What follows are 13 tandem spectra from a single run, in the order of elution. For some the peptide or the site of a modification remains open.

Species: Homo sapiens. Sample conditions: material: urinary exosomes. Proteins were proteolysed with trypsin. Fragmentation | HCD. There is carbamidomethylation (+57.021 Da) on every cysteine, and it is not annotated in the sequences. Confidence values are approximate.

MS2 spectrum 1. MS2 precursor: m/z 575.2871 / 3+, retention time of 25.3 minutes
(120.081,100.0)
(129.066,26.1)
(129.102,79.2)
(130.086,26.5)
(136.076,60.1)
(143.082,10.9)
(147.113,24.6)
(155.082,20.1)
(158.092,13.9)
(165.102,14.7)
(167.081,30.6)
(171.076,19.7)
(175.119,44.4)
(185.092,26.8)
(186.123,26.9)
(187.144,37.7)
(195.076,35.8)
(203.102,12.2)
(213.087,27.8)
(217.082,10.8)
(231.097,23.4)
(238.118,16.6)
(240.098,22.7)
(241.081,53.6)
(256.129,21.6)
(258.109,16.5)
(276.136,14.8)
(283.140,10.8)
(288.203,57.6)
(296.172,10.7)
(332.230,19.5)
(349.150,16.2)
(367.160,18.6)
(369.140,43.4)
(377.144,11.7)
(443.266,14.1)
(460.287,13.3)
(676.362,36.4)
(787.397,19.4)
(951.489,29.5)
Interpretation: EEQATTIFQSEQGKK - highly likely, 90%
Source protein: Solute carrier family 12 member 3 (SLC12A3, P55017); Protein positions: 815-829; Taxon: Homo sapiens
Labelled peaks: 147.113 y1 +K, 332.230 y3 +GK, 460.287 y4 +Q, 676.362 y6 +SE, 951.489 y8 +FQ, 129.102 y1-H2O, 130.086 y1-NH3, 443.266 y4-NH3, 787.397 y7-NH3, 241.081 b2-H2O, 369.140 b3-H2O, 231.097 a2, 120.081 imm. F

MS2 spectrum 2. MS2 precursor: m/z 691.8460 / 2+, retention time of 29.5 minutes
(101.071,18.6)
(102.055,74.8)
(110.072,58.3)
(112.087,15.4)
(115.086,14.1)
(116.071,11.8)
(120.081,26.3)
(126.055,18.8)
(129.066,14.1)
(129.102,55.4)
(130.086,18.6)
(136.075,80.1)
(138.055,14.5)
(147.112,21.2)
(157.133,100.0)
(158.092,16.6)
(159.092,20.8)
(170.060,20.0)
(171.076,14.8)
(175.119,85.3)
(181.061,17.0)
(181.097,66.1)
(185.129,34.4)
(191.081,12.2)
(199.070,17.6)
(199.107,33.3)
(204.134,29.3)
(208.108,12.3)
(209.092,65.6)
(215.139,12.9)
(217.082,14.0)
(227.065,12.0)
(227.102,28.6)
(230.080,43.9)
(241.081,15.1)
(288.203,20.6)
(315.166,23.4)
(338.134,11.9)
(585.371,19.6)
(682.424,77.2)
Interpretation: EPEN[Deamidated]TEPPTVIR - more likely than not, 80% or EPENTEPPTVIR via the M+1 peak - less likely, 10%
Source protein: Low-density lipoprotein receptor-related protein 2 (LRP2, P98164); Protein positions: 2306-2317; Taxon: Homo sapiens
Labelled peaks for the leading candidate: 175.119 y1 +R, 288.203 y2 +I, 585.371 y5 +PTV, 682.424 y6 +P, 227.102 b2 +EP, 158.092 y1-NH3, 209.092 b2-H2O, 338.134 b3-H2O, 102.055 a1, 199.107 a2, 112.087 imm. R-NH3

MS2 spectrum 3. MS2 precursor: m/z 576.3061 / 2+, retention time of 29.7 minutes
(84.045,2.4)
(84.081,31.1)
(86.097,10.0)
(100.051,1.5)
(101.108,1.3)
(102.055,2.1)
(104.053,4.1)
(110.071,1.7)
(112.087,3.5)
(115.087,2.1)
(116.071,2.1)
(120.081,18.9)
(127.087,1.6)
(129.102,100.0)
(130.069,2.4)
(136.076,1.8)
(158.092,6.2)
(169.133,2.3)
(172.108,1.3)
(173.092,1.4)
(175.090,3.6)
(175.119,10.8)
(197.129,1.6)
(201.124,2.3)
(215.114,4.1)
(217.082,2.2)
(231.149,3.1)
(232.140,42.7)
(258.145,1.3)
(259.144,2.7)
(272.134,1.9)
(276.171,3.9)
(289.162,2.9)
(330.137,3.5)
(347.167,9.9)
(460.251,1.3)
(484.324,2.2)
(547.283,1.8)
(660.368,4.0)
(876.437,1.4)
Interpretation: FKTDLSIN[Deamidated]GR - almost certain, 98%
Source protein: Cubilin (CUBN, O60494); Protein positions: 1488-1497; Taxon: Homo sapiens
Labelled peaks: 175.119 y1 +R, 232.140 y2 +G, 347.167 y3 +N[Deamidated], 460.251 y4 +I, 547.283 y5 +S, 660.368 y6 +L, 876.437 y8 +TD, 276.171 b2 +FK, 158.092 y1-NH3, 215.114 y2-NH3, 330.137 y3-NH3, 259.144 b2-NH3, 84.081 imm. K-NH3, 86.097 imm. L/I, 101.108 imm. K, 112.087 imm. R-NH3, 120.081 imm. F

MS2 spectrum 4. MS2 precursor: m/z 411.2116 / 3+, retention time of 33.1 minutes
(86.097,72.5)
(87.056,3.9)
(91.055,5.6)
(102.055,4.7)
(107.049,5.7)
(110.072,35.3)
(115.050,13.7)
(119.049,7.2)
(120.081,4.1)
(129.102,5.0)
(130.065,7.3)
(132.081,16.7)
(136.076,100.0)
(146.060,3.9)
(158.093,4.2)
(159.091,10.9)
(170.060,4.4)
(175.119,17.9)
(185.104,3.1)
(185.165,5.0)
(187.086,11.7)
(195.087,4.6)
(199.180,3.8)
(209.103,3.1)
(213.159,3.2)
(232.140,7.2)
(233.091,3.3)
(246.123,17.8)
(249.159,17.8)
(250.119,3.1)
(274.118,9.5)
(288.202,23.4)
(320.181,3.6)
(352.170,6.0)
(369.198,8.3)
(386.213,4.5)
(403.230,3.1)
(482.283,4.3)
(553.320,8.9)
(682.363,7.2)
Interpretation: YISWEAIHGR - almost certain, 99%
Source protein: Fibrocystin (PKHD1, P08F94); Protein positions: 2277-2286; Taxon: Homo sapiens
Labelled peaks: 175.119 y1 +R, 232.140 y2 +G, 369.198 y3 +H, 185.104 y3^2+, 482.283 y4 +I, 553.320 y5 +A, 682.363 y6 +E, 158.093 y1-NH3, 352.170 y3-NH3, 249.159 a2, 195.087 int(HG), 246.123 int(SW-CO), 274.118 int(SW), 86.097 imm. L/I, 102.055 imm. E, 110.072 imm. H, 136.076 imm. Y, 159.091 imm. W

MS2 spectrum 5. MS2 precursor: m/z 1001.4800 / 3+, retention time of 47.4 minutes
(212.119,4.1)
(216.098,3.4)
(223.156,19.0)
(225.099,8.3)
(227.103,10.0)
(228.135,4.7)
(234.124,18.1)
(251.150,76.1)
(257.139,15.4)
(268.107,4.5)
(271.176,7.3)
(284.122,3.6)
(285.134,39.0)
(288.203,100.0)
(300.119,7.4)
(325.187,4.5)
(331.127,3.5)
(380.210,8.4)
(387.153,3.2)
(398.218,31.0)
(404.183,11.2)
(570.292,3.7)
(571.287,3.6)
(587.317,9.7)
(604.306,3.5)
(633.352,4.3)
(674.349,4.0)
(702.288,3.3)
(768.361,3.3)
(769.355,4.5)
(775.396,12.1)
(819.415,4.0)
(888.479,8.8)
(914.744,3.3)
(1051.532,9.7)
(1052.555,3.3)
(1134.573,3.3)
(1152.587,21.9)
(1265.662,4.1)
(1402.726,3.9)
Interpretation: IHFHSDSQISDQ[Deamidated]GFHITYLTSPSDLR - about even, 45% or IHFHSDSQ[Deamidated]ISDQGFHITYLTSPSDLR - about even, 40%
Source protein: Cubilin (CUBN, O60494); Protein positions: 682-707; Taxon: Homo sapiens
Labelled peaks for the leading candidate: 288.203 y2 +LR, 587.317 y5 +PSD, 674.349 y6 +S, 775.396 y7 +T, 888.479 y8 +L, 1051.532 y9 +Y, 1152.587 y10 +T, 1265.662 y11 +I, 633.352 y11^2+, 1402.726 y12 +H, 251.150 b2 +IH, 398.218 b3 +F, 271.176 y2-NH3, 570.292 y5-NH3, 1134.573 y10-H2O, 380.210 b3-H2O, 604.306 b5-H2O, 223.156 a2, 216.098 int(SQ), 225.099 int(HS), 257.139 int(HF-CO), 285.134 int(HF), 300.119 int(PSD), 331.127 int(DSQ), 387.153 int(SPSD)

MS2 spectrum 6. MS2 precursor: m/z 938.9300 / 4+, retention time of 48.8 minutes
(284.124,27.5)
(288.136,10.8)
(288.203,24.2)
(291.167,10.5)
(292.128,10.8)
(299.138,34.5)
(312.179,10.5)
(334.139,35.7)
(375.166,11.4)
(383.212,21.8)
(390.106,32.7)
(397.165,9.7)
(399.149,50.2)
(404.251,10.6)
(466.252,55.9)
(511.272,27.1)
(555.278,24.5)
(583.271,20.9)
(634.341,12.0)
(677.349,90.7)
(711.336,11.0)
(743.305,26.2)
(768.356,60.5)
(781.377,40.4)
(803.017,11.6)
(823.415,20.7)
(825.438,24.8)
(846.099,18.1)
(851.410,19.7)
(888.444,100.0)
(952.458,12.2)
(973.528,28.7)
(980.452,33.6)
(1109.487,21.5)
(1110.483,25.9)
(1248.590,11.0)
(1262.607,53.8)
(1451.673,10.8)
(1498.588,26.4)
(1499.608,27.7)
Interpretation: LRFESSMEECGGDLQGSIGTFTSPNYPNPNPHGR via the M+1 peak - highly likely, 90%
Source protein: Cubilin (CUBN, O60494); Protein positions: 2443-2476; Taxon: Homo sapiens
Labelled peaks: 466.252 y4, 677.349 y6 +PN, 888.444 y8 +PN, 1262.607 y11 +PNY, 851.410 b7, 980.452 b8 +E, 1109.487 b9 +E, 1498.588 b13, 823.415 a7, 952.458 a8, 375.166 int(PNY), 390.106 int(CGGD), 1110.483 b9 13C

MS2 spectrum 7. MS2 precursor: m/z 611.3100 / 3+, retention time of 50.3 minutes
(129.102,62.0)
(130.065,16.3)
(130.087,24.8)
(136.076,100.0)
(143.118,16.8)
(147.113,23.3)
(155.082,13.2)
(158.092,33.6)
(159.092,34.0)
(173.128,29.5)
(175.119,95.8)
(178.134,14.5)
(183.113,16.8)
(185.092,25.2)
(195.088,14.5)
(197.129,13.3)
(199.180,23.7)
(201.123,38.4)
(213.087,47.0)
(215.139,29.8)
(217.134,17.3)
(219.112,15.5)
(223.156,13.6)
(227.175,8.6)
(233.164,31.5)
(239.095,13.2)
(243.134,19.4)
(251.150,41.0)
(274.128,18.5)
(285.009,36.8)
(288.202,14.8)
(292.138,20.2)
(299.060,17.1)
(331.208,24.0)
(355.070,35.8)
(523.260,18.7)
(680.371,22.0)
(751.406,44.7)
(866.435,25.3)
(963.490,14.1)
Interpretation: GPHVTMVFPDAGTFSIR - almost certain, 99%
Source protein: Polycystin-1 (PKD1, P98161); Protein positions: 1849-1865; Taxon: Homo sapiens
Labelled peaks: 175.119 y1 +R, 288.202 y2 +I, 680.371 y6, 751.406 y7 +A, 866.435 y8 +D, 963.490 y9 +P, 155.082 b2 +GP, 292.138 b3 +H, 158.092 y1-NH3, 274.128 b3-H2O

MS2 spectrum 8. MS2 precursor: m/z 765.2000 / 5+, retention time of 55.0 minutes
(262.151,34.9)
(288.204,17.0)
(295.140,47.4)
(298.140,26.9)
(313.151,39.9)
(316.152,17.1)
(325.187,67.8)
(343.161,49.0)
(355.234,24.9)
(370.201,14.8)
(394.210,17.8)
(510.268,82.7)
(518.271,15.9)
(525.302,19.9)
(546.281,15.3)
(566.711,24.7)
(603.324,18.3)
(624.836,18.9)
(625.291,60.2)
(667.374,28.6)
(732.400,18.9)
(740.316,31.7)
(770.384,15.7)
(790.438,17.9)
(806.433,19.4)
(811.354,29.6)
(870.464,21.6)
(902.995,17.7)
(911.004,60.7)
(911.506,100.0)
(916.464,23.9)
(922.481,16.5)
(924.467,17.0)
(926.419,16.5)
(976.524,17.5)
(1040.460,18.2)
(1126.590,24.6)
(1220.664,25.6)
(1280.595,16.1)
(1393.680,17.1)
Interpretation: IQLPNTVISDVPVQISAHHLHQLLQNNADDFTSR via the M+1 peak - highly likely, 90%
Source protein: Fibrocystin (PKHD1, P08F94); Protein positions: 794-827; Taxon: Homo sapiens
Labelled peaks: 262.151 y2 +SR, 510.268 y4 +FT, 625.291 y5 +D, 313.151 y5^2+, 740.316 y6 +D, 811.354 y7 +A, 1280.595 y11, 1393.680 y12 +L, 355.234 b3 +IQL, 667.374 b6 +PNT, 298.140 int(ISD-H2O), 316.152 int(ISD), 325.187 int(LPN), 525.302 int(PNTVI)

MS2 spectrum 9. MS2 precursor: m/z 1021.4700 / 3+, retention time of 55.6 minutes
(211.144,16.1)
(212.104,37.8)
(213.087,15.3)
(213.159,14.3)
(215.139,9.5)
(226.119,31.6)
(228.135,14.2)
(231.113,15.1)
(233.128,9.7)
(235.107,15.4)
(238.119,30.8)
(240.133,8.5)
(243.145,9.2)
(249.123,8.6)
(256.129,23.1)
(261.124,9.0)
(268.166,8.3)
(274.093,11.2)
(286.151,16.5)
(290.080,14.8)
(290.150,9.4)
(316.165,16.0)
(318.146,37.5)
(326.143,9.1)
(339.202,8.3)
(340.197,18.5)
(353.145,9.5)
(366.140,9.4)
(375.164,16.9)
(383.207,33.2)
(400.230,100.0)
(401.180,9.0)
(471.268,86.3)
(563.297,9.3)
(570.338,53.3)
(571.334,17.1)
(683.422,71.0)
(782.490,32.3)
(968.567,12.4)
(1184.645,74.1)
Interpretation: GSFTSPGYPGTYPNN[Deamidated]TYCEWVLVAPAGR - less likely, 35% or GSFTSPGYPGTYPN[Deamidated]NTYCEWVLVAPAGR - less likely, 25%
Labelled peaks for the leading candidate: 400.230 y4, 471.268 y5 +A, 570.338 y6 +V, 683.422 y7 +L, 782.490 y8 +V, 968.567 y9 +W, 286.151 y3-NH3, 383.207 y4-NH3, 375.164 b4-H2O, 212.104 int(PN), 213.159 int(VL), 226.119 int(PAG), 231.113 int(FT-H2O), 233.128 int(YP-CO), 235.107 int(SF), 238.119 int(PGT-H2O), 240.133 int(APA), 249.123 int(FT), 256.129 int(PGT), 261.124 int(YP), 268.166 int(VAP), 290.080 int(CE), 318.146 int(PGY), 339.202 int(VAPA)

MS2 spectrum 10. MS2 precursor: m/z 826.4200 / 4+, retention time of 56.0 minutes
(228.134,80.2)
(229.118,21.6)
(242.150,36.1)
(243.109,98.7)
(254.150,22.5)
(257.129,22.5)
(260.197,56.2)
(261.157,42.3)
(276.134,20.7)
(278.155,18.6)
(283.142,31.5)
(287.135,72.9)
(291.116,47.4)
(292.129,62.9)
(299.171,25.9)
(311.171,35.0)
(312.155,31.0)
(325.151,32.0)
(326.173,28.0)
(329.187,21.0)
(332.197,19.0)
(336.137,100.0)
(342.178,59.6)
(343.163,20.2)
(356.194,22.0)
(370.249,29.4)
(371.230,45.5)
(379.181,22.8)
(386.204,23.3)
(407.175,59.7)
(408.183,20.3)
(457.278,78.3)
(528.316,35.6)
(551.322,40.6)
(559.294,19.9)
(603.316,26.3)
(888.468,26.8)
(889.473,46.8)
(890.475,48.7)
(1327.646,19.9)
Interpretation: GMFAINQVTGQLTTANVIDREEQSFYQLK via the M+1 peak - about even, 60%
Labelled peaks: 260.197 y2 +LK, 551.322 y4 +YQ, 336.137 b3 +GMF, 407.175 b4 +A, 371.230 y3-NH3, 379.181 a4, 287.135 int(TGQ), 299.171 int(AIN), 332.197 int(FAI), 342.178 int(NQV), 356.194 int(INQ), 386.204 int(QVTG)

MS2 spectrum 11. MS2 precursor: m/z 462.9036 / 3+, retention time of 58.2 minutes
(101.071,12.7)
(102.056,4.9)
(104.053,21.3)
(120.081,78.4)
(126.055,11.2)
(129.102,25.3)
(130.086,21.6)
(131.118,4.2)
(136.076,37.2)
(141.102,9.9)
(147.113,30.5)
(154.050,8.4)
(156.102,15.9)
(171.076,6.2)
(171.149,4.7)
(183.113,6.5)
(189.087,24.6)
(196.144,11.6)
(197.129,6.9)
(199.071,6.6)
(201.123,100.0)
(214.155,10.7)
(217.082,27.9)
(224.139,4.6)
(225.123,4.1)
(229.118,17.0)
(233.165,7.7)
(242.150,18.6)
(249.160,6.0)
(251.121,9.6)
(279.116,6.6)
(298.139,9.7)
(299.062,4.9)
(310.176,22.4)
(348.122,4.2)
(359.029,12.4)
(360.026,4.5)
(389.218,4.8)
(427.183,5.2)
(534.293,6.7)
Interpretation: DISEMFLQIYK - highly likely, 90%
Source protein: Mucin-1 (MUC1, P15941); Protein positions: 1072-1082; Taxon: Homo sapiens
Labelled peaks: 147.113 y1 +K, 310.176 y2 +Y, 229.118 b2 +DI, 129.102 y1-H2O, 130.086 y1-NH3, 534.293 y4-NH3, 298.139 b3-H2O, 427.183 b4-H2O, 201.123 a2, 189.087 int(SE-CO), 199.071 int(SE-H2O), 214.155 int(LQ-CO), 217.082 int(SE), 242.150 int(LQ), 251.121 int(MF-CO), 279.116 int(MF), 348.122 int(SEM), 389.218 int(FLQ), 101.071 imm. Q, 102.056 imm. E, 104.053 imm. M, 120.081 imm. F, 136.076 imm. Y

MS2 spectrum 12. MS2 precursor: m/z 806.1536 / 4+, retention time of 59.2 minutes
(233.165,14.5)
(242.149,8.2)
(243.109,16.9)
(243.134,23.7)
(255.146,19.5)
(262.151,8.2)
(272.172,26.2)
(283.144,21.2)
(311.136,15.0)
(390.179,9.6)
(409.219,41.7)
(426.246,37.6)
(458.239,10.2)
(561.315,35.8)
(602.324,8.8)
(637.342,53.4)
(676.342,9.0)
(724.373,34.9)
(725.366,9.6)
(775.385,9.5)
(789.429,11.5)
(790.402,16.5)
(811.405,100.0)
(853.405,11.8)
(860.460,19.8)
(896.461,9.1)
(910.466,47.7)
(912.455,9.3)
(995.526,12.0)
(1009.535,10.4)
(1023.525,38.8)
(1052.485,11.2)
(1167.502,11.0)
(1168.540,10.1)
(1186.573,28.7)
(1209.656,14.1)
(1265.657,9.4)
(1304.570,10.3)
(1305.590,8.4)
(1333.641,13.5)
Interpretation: SVLSEAHEGLYFLEAYFGGQLVSSPNPGPR - highly likely, 90%
Source protein: Fibrocystin (PKHD1, P08F94); Protein positions: 95-124; Taxon: Homo sapiens
Labelled peaks: 272.172 y2 +PR, 426.246 y4 +PG, 637.342 y6 +PN, 811.405 y8 +SS, 910.466 y9 +V, 1265.657 y13, 853.405 b8, 1186.573 b11 +GLY, 1333.641 b12 +F, 255.146 y2-NH3, 409.219 y4-NH3, 242.149 int(QL), 243.109 int(GGQ), 243.134 int(LE), 283.144 int(YF-CO), 311.136 int(YF), 390.179 int(FGGQ)

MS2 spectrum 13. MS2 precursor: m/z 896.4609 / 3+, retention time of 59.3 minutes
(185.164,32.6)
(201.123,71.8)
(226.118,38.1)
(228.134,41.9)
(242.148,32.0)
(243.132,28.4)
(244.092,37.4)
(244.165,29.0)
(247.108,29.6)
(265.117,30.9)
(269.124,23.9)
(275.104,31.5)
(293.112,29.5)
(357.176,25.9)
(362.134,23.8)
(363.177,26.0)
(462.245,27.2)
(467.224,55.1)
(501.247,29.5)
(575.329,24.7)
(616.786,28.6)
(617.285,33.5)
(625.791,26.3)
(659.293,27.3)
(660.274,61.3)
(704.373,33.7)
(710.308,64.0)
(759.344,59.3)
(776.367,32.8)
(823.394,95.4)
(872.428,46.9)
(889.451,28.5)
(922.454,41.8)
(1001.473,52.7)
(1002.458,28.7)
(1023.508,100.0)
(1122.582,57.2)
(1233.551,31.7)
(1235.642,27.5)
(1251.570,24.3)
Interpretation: QADPQHVIEYSLALVTVLNEYER - highly likely, 90%
Source protein: Polycystin-1 (PKD1, P98161); Protein positions: 2602-2624; Taxon: Homo sapiens
Labelled peaks: 467.224 y3 +YER, 710.308 y5 +NE, 823.394 y6 +L, 922.454 y7 +V, 1023.508 y8 +T, 1122.582 y9 +V, 776.367 b7, 889.451 b8 +I, 659.293 b6-H2O, 660.274 b6-NH3, 759.344 b7-NH3, 872.428 b8-NH3, 1001.473 b9-NH3, 1251.570 b11-NH3, 625.791 b11-H2O^2+, 201.123 int(SL), 226.118 int(PQ), 228.134 int(LN), 243.132 int(IE), 244.092 int(NE), 265.117 int(EY-CO), 275.104 int(EY-H2O), 293.112 int(EY), 357.176 int(LNE), 363.177 int(PQH), 462.245 int(PQHV), 575.329 int(PQHVI), 704.373 int(PQHVIE)